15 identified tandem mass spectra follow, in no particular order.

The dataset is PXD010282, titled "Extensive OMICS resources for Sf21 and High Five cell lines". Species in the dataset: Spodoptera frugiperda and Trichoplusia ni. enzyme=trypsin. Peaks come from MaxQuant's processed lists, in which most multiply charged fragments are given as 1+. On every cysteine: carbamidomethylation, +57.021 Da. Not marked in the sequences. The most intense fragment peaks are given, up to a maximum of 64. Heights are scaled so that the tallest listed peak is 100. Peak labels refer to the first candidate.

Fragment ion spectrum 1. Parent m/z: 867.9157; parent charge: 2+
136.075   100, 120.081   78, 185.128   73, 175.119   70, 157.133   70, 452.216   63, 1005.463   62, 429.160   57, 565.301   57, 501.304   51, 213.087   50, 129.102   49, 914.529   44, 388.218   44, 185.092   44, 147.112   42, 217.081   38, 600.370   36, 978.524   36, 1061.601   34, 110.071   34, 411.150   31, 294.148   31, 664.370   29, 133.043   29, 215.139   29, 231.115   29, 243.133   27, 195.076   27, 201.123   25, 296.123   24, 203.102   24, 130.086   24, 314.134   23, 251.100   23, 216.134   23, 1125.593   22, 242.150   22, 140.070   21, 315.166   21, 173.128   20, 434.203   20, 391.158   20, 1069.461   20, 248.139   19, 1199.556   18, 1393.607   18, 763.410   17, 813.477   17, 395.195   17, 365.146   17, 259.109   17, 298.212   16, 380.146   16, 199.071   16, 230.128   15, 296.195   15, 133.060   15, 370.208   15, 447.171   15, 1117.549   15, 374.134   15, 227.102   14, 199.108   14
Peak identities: y1 +K 147.112, y2 +M(+15.99) 294.148, y3 +T 395.195, y4 +G 452.216, y5 +L 565.301, y6 +V 664.370, y9 +TNV 978.524, y10 +F 1125.593, b4 447.171, y1-18 129.102, y1-17 130.086, y4-64 388.218, y4-18 434.203, y5-64 501.304, y6-64 600.370, y8-64 813.477, y9-64 914.529, y10-64 1061.601, b2-18 213.087, b3-18 314.134, b4-18 429.160, a2 203.102, internal TNV 315.166, internal TDY 380.146, imm(F) 120.081, imm(Y) 136.075
Matches:
1. ETTDYFTNVVLGTM(+15.99)K: 0.99

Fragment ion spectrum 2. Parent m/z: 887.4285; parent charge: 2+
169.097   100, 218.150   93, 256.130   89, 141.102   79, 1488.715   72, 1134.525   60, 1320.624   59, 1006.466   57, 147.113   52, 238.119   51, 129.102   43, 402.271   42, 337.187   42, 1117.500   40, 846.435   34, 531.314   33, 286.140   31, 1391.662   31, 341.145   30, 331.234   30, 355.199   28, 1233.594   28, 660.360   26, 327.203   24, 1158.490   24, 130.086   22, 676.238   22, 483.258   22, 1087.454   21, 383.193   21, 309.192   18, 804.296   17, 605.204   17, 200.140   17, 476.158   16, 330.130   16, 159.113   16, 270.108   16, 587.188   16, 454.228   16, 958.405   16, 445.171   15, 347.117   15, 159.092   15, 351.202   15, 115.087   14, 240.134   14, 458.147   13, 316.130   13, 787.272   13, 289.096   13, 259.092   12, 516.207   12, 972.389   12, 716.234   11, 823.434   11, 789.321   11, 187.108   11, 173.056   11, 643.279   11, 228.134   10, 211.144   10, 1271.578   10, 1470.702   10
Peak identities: y1 +K 147.113, y2 +A 218.150, y3 +I 331.234, y4 +A 402.271, y5 +E 531.314, y6 +E 660.360, y7 +W 846.435, y8 +C 1006.466, y9 +Q 1134.525, y10 +V 1233.594, y11 +S 1320.624, y12 +A 1391.662, y13 +P 1488.715, b2 +GD 173.056, b3 +L 286.140, b4 +P 383.193, b5 +A 454.228, y1-18 129.102, y1-17 130.086, y2-18 200.140, y9-17 1117.500, y13-18 1470.702, a4 355.199, internal PA-28 141.102, internal SV-28 159.113, internal PA 169.097, internal SV 187.108, internal LP 211.144, internal VQ 228.134, internal PAS-18 238.119, internal PAS 256.130, internal EE 259.092, internal QC 289.096, internal WE 316.130, internal EEA 330.130, internal CW 347.117, internal WEE 445.171, internal CWE-18 458.147, internal CWE 476.158, internal PASVQ 483.258, internal WEEA 516.207, internal CWEE 605.204, imm(W) 159.092
Matches:
1. GDLPASVQCWEEAIAK: 0.99

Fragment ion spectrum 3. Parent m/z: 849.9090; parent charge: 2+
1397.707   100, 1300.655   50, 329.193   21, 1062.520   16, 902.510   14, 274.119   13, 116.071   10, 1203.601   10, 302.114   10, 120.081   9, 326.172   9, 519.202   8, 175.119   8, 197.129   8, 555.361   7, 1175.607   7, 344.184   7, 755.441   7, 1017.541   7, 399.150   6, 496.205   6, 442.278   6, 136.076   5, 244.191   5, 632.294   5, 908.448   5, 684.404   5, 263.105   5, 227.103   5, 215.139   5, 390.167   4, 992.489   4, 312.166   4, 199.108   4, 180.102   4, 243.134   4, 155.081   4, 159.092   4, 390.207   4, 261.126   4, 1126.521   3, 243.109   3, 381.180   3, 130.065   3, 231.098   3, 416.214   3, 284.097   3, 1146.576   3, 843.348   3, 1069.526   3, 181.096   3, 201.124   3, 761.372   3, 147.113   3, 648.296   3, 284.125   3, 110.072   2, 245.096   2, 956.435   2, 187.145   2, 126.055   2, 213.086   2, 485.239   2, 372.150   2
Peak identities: y1 +R 175.119, y3 +PG 329.193, y4 +L 442.278, y5 +L 555.361, y6 +E 684.404, y7 +A 755.441, y8 +F 902.510, y9 +D 1017.541, y10 +E 1146.576, y11 +G 1203.601, y12 +P 1300.655, y13 +P 1397.707, b2 +DW 302.114, y3-17 312.166, a2 274.119, internal PG 155.081, internal EL-28 215.139, internal EL 243.134, internal DF 263.105, internal PGE 284.125, internal PGED 399.150, internal PPGED 496.205, imm(F) 120.081, imm(W) 159.092
Matches:
1. DWPPGEDFAELLPGR: 0.99

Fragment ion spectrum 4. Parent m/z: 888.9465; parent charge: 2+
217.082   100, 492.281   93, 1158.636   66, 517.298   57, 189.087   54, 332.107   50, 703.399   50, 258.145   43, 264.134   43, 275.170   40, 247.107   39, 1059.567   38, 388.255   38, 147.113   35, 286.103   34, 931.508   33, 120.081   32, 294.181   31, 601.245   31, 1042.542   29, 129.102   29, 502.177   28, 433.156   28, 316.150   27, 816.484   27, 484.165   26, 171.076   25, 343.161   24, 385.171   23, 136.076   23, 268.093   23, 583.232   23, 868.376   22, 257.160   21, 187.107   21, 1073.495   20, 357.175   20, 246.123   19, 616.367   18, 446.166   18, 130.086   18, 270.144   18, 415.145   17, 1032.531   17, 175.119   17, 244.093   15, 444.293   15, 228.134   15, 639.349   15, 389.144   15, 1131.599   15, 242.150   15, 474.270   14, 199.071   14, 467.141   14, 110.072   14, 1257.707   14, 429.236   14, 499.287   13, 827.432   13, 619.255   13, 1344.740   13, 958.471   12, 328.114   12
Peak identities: y1 +K 147.113, y2 +Q 275.170, y3 +I 388.255, y4 +E 517.298, y5 +V 616.367, y6 +S 703.399, y7 +I 816.484, y8 +D 931.508, y9 +Q 1059.567, y10 +V 1158.636, y11 +V 1257.707, y12 +S 1344.740, b2 +SE 217.082, b3 +D 332.107, b4 +T 433.156, b6 +SV 619.255, y1-18 129.102, y1-17 130.086, y2-18 257.160, y2-17 258.145, y4-18 499.287, y9-17 1042.542, b2-18 199.071, b4-18 415.145, b5-18 502.177, b6-18 601.245, a2 189.087, internal SV 187.107, internal VQ 228.134, internal IQ 242.150, internal QD 244.093, internal DIS 316.150, internal VQD 343.161, internal QDI 357.175, internal ISVE 429.236
Matches:
1. SEDTSVVQDISVEIQK: 0.99

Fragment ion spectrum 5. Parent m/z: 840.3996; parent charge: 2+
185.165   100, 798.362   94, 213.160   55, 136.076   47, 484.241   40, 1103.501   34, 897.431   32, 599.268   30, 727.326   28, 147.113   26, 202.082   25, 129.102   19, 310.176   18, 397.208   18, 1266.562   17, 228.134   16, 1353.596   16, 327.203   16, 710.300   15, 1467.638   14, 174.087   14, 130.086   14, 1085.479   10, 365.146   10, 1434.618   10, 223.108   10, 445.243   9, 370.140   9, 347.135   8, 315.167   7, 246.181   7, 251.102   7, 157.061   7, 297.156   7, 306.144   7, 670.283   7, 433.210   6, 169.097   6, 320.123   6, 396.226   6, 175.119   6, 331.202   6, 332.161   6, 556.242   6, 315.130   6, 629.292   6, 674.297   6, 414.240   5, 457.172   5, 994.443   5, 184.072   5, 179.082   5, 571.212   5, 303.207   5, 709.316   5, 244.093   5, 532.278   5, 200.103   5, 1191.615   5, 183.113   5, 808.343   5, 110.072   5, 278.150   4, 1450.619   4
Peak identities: y1 +K 147.113, y2 +V 246.181, b5 674.297, b11 1434.618, y1-18 129.102, y1-17 130.086, imm(Y) 136.076
Matches:
1. (+42.01)-MQDTRPELYEEVK: 0.90

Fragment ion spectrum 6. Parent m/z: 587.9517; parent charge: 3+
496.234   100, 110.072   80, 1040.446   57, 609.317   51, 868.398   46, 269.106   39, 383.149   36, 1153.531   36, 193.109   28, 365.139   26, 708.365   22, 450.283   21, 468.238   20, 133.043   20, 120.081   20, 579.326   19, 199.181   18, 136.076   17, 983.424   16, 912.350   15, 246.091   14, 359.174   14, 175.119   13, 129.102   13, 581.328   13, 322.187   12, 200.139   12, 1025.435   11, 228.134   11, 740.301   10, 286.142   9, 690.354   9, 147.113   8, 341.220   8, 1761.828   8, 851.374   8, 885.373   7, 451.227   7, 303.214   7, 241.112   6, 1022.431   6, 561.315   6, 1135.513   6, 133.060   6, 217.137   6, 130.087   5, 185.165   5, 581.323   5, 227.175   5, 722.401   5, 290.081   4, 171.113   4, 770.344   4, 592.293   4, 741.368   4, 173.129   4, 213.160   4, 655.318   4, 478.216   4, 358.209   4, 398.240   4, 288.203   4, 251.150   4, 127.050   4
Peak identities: y1 +K 147.113, y2 +R 303.214, y3 +F 450.283, y4 +E 579.326, y5 +E 708.365, y6 +C 868.398, y7 +D 983.424, y8 +G 1040.446, y9 +L 1153.531, y11^2 +LI 690.354, b2 +HM 269.106, b3 +N 383.149, b4 +L 496.234, b5 +I 609.317, b6 +L 722.401, y1-18 129.102, y1-17 130.087, y4-18 561.315, y6-17 851.374, y8-18 1022.431, y9-18 1135.513, b3-18 365.139, b5-17 592.293, a2 241.112, a4 468.238, a5 581.323, internal LG 171.113, internal LI-28 199.181, internal NL-28 200.139, internal LI 227.175, internal NL 228.134, internal MN 246.091, internal LGD 286.142, internal CE 290.081, internal NLI 341.220, internal MNL 359.174, imm(H) 110.072, imm(F) 120.081, imm(C(cam)) 133.043
Matches:
1. HMNLILGDCEEFRK: 0.99

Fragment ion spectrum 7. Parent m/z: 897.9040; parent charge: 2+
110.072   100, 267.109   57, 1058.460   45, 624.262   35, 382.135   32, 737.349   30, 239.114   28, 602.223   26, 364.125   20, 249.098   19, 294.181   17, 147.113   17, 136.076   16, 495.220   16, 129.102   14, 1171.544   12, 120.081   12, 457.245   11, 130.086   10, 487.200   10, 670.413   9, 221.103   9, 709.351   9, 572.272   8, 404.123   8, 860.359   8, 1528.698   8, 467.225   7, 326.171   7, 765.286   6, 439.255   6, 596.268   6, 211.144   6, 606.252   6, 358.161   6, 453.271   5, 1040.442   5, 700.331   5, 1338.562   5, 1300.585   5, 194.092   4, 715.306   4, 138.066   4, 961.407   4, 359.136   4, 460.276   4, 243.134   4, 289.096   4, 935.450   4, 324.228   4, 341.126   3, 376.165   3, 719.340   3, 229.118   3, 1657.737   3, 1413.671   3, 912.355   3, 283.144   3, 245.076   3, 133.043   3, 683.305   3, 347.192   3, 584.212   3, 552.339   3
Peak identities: y1 +K 147.113, y2 +F 294.181, y3 +Y 457.245, y4 +D 572.272, y5 +Q 700.331, y6 +C 860.359, y7 +T 961.407, y8 +P 1058.460, y9 +L 1171.544, y10 +E 1300.585, y11 +L 1413.671, y12 +D 1528.698, y13 +E 1657.737, b2 +HE 267.109, b3 +D 382.135, b4 +L 495.220, b5 +E 624.262, b6 +L 737.349, b8 +PT 935.450, b11 +CQD 1338.562, y1-18 129.102, y1-17 130.086, y5-17 683.305, y8-18 1040.442, b2-18 249.098, b3-18 364.125, b5-18 606.252, b6-18 719.340, a2 239.114, a4 467.225, a5 596.268, a6 709.351, internal LP 211.144, internal DL 229.118, internal LE 243.134, internal ED 245.076, internal CQ 289.096, internal PTC-18 341.126, internal EDL 358.161, internal PTC 359.136, internal CQD 404.123, internal LELP 453.271, internal EDLE 487.200, internal PTCQD 602.223, internal PTCQDY 765.286, imm(H) 110.072, imm(F) 120.081, imm(C(cam)) 133.043, imm(Y) 136.076
Matches:
1. HEDLELPTCQDYFK: 0.99

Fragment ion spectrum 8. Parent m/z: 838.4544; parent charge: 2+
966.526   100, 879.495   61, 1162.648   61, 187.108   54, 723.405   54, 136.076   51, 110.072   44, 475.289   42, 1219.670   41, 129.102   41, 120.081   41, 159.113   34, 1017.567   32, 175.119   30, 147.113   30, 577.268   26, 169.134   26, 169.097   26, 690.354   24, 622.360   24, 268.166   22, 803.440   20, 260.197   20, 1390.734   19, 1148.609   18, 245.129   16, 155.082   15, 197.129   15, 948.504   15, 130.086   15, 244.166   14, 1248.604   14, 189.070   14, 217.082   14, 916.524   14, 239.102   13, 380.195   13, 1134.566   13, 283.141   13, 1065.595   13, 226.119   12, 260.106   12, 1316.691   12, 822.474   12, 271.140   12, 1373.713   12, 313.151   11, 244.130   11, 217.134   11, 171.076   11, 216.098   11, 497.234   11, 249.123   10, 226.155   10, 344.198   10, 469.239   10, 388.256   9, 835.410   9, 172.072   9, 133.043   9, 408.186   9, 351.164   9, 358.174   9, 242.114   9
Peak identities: y1 +K 147.113, y2 +L 260.197, y3 +Q 388.256, y4 +S 475.289, y5 +F 622.360, y6 +T 723.405, y7 +V 822.474, y8 +G 879.495, y9 +S 966.526, y10 +V 1065.595, y11 +P 1162.648, y12 +G 1219.670, y14 +GN 1390.734, b2 +VS 187.108, y1-18 129.102, y1-17 130.086, y13-17 1316.691, y14-17 1373.713, b2-18 169.097, b3-18 268.166, b6-17 497.234, a2 159.113, internal GP 155.082, internal PV-28 169.134, internal GN 172.072, internal PV 197.129, internal SQ 216.098, internal SVG-18 226.119, internal SVG 244.130, internal TF 249.123, internal VGN 271.140, internal SVGN 358.174, imm(F) 120.081
Matches:
1. VSVGNGPVSGVTFSQLK: 0.99

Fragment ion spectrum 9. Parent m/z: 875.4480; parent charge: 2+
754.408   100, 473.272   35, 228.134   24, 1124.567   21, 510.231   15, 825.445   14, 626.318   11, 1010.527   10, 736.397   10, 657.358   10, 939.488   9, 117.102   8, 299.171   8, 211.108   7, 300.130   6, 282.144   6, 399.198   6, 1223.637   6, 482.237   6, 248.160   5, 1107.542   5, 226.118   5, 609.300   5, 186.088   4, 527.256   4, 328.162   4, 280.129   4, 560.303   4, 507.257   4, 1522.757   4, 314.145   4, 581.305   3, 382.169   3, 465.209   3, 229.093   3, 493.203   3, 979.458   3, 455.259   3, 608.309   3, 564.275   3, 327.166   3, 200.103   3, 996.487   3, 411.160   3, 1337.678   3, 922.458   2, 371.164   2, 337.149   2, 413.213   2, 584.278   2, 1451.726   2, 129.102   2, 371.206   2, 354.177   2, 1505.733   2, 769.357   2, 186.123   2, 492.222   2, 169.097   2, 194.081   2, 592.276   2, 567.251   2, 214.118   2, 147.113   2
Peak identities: y1 +K 147.113, y2 +T 248.160, y4 +PQ 473.272, y5 +S 560.303, y6 +P 657.358, y7 +P 754.408, y8 +A 825.445, y9 +N 939.488, y10 +A 1010.527, y11 +N 1124.567, y12 +V 1223.637, y13 +N 1337.678, y14 +N 1451.726, y15 +A 1522.757, b2 +VQ 228.134, b3 +A 299.171, b4 +N 413.213, b5 +N 527.256, b10 996.487, y1-18 129.102, y4-18 455.259, y7-18 736.397, y9-17 922.458, y11-17 1107.542, y15-17 1505.733, b2-17 211.108, b3-17 282.144, b5-17 510.231, b6-18 608.309, b6-17 609.300, b10-17 979.458, internal AP 169.097, internal AN 186.088, internal NV-28 186.123, internal QA 200.103, internal NV 214.118, internal PQ 226.118, internal NN 229.093, internal ANN 300.130, internal QAN 314.145, internal PQT 327.166, internal NNV 328.162, internal ANAP 354.177, internal ANNV 399.198, internal PPSPQ 507.257
Matches:
1. VQANNVNANAPPSPQTK: 0.99

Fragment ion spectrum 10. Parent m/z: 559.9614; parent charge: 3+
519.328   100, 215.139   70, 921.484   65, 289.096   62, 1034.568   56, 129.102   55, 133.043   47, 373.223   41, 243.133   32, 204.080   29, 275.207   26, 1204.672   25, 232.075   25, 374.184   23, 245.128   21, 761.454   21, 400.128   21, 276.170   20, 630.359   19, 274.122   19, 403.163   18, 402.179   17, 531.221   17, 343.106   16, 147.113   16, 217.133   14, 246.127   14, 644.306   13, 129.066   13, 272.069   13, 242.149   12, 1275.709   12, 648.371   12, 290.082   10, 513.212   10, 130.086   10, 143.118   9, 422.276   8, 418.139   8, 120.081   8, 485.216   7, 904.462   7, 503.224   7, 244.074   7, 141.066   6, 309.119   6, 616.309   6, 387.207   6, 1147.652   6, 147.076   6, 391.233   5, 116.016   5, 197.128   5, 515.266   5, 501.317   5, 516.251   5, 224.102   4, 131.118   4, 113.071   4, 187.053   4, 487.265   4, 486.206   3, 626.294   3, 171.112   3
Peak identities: y1 +K 147.113, y2 +K 275.207, y3 +F 422.276, y4 +P 519.328, y5 +E 648.371, y6 +L 761.454, y7 +C 921.484, y8 +I 1034.568, y9 +I 1147.652, y10 +G 1204.672, y11 +A 1275.709, b2 +IE 243.133, b3 +C 403.163, b5 +AG 531.221, b6 +I 644.306, y1-18 129.102, y1-17 130.086, y4-18 501.317, y5-18 630.359, y7-17 904.462, b5-18 513.212, b6-18 626.294, a2 215.139, a5 503.224, a6 616.309, internal AG 129.066, internal GI-28 143.118, internal GI 171.112, internal CA-28 204.080, internal PF-28 217.133, internal CA 232.075, internal AGI 242.149, internal PF 245.128, internal IC-28 246.127, internal EC-18 272.069, internal IC 274.122, internal FK 276.170, internal CAG 289.096, internal EC 290.082, internal PFK 373.223, internal IIC 387.207, internal CAGI 402.179, internal ECAG 418.139, internal ICLE 516.251, imm(F) 120.081, imm(C(cam)) 133.043
Matches:
1. IECAGIICLEPFKK: 0.99

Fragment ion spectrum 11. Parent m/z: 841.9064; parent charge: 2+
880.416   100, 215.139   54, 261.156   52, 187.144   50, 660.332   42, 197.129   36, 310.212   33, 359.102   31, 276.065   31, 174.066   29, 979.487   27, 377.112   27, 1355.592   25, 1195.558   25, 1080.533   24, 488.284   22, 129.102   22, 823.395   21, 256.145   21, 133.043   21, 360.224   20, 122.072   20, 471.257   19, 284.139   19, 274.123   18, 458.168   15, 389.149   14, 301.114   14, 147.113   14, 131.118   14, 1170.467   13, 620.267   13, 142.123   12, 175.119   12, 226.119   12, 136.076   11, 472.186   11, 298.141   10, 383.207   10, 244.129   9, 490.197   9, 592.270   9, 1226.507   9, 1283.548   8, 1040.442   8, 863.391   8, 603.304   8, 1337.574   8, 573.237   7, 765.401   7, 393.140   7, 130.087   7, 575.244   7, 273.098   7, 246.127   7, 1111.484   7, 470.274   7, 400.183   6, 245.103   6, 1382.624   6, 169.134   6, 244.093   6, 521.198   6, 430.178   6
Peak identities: y1 +K 147.113, y2 +N 261.156, y3 +V 360.224, y4 +Q 488.284, y5 +D 603.304, y6 +G 660.332, y7 +Y 823.395, y8 +G 880.416, y9 +V 979.487, y10 +T 1080.533, y11 +D 1195.558, y12 +C 1355.592, b2 +LT 215.139, y1-18 129.102, y1-17 130.087, y2-17 244.129, y4-18 470.274, y4-17 471.257, y8-17 863.391, y12-18 1337.574, b2-18 197.129, b3-18 310.212, a2 187.144, internal DQ 244.093, internal IC-28 246.127, internal IC 274.123, internal CD 276.065, internal GDQ 301.114, internal CDT-18 359.102, internal CDT 377.112, internal ICD 389.149, internal GYGD 393.140, internal GDQV 400.183, internal TICD 490.197, imm(C(cam)) 133.043, imm(Y) 136.076
Matches:
1. LTICDTVGYGDQVNK: 0.99

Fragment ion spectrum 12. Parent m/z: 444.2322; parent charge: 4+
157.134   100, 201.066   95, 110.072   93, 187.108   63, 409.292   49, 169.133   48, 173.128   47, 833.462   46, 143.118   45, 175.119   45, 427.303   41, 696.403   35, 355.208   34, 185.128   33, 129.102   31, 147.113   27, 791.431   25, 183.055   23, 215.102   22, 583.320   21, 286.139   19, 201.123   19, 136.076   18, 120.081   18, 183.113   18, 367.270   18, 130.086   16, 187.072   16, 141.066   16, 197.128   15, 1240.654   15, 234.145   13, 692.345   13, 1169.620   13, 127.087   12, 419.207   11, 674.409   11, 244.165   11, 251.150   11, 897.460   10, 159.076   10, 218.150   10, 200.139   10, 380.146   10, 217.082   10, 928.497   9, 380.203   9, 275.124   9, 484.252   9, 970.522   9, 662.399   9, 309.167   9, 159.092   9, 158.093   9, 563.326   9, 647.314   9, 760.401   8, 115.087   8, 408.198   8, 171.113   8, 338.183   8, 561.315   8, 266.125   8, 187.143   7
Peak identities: y1 +R 175.119, y3 +PM(+15.99) 419.207, y5 +VE 647.314, y6 +L 760.401, y7 +H 897.460, b2 +AL 185.128, y1-17 158.093, y3-64 355.208, y4-64 484.252, y5-64 583.320, y6-64 696.403, y7-64 833.462, y8-64 970.522, y11-64 1169.620, y12-64 1240.654, a2 157.134, internal GAH 266.125, internal ADV 286.139, imm(H) 110.072
Matches:
1. ALADVAAGAHHLVEPM(+15.99)R: 0.90

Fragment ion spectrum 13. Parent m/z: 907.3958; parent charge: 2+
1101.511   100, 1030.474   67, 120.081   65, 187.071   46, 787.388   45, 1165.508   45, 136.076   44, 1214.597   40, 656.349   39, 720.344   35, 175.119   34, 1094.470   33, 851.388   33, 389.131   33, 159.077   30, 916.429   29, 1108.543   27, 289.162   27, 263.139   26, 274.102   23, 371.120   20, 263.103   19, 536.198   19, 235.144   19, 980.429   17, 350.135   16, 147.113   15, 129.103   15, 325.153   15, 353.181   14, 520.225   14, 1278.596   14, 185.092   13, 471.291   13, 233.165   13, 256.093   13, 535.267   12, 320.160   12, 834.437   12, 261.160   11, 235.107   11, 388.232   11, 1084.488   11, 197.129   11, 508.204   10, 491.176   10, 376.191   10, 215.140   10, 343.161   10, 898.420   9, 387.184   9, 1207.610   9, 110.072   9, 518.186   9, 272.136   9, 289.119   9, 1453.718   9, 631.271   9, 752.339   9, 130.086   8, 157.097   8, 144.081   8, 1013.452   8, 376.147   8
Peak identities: y1 +R 175.119, y2 +N 289.162, y3 +V 388.232, y4 +M(+15.99) 535.267, y6 +GQ 720.344, y7 +M 851.388, y8 +E 980.429, y9 +N 1094.470, y10 +A 1165.508, y11 +L 1278.596, b2 +DA 187.071, b3 +S 274.102, b4 +D 389.131, b5 +F 536.198, y2-17 272.136, y6-64 656.349, y7-64 787.388, y8-64 916.429, y9-64 1030.474, y10-64 1101.511, y11-64 1214.597, b3-18 256.093, b4-18 371.120, b5-18 518.186, b6-18 631.271, a2 159.077, a5 508.204, internal SDF 350.135, imm(F) 120.081
Matches:
1. DASDFLANEMGQM(+15.99)VNR: 0.99

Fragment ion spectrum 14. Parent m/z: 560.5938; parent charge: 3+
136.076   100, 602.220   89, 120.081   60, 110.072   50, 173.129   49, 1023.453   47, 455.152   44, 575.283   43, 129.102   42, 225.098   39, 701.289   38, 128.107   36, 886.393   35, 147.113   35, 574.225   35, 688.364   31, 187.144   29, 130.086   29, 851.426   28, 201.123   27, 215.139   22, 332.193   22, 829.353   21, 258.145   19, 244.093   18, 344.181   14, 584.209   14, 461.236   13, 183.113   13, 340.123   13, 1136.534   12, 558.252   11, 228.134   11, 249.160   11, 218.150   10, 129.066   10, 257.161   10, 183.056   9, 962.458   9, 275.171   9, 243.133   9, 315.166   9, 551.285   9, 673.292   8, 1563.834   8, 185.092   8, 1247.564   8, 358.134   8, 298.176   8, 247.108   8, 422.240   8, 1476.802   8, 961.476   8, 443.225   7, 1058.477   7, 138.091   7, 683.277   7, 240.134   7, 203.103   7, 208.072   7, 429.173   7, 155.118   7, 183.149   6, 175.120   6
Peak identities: y1 +K 147.113, y2 +A 218.150, y3 +N 332.193, y4 +E 461.236, y5 +N 575.283, y6 +L 688.364, y7 +Y 851.426, b2 +SH 225.098, b3 +D 340.123, b4 +D 455.152, b5 +F 602.220, b6 +V 701.289, b7 +Q 829.353, y1-18 129.102, y1-17 130.086, y2-17 201.123, y3-17 315.166, y4-18 443.225, y5-17 558.252, y8-18 961.476, y8-17 962.458, b5-18 584.209, b6-18 683.277, a5 574.225, a6 673.292, internal VQ 228.134, internal NE 244.093, internal NEN 358.134, internal NENA 429.173, imm(H) 110.072, imm(F) 120.081, imm(Y) 136.076
Matches:
1. SHDDFVQYLNENAK: 0.99

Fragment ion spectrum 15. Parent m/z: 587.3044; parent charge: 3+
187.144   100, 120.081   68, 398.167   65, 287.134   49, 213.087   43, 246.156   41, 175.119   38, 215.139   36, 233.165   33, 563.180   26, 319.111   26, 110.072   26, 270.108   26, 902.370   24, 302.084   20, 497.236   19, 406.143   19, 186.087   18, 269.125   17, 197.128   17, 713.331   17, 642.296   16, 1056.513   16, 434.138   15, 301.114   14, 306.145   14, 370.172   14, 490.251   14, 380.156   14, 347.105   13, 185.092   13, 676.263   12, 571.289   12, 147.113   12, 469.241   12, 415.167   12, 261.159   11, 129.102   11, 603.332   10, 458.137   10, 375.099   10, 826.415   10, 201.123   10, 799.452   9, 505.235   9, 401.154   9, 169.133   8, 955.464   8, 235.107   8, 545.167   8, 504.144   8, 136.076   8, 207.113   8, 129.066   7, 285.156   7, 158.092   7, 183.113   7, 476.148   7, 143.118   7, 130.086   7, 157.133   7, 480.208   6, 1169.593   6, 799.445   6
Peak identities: y1 +R 175.119, y2 +A 246.156, y5 +GSD 505.235, y6 +H 642.296, y7 +A 713.331, y8 +I 826.415, y9 +E 955.464, y10 +T 1056.513, y11 +L 1169.593, b2 +TL 215.139, y1-17 158.092, b2-18 197.128, a2 187.144, internal ASF 306.145, imm(H) 110.072, imm(F) 120.081
Matches:
1. TLASFALTEIAHGSDAR: 0.99